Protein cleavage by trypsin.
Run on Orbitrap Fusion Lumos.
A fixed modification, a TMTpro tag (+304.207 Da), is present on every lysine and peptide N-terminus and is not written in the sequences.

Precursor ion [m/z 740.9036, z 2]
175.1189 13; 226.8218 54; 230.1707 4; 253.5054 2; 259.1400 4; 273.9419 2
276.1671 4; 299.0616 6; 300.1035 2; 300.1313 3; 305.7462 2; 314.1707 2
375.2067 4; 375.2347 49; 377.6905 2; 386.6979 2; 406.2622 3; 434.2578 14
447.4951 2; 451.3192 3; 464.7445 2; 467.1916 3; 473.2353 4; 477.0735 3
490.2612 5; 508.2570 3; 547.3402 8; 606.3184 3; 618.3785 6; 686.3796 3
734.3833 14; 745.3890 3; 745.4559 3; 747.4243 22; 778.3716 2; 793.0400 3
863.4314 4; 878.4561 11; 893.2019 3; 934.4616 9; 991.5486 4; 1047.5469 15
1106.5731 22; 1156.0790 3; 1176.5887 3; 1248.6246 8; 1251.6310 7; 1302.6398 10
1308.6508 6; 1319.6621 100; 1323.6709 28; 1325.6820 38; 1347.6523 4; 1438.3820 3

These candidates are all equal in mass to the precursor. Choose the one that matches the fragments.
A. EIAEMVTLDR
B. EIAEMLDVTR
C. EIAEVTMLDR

Selected: B, EIAEMLDVTR. Series b and y, matched ions: 10 for A, 15 for B and 9 for C.

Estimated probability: 99%
Matched peaks: y3 375.2347, b4 747.4243, b7 1106.5731, y9 1047.5469, y6 734.3833, b1 434.2578, y1 175.1189, b5 878.4561, y8 934.4616, b2 547.3402, b3 618.3785, y4 490.2612, y4-NH3 473.2353, y7 863.4314, y2 276.1671, y2-NH3 259.1400, b6 991.5486, a1 406.2622, int(IAE) 314.1707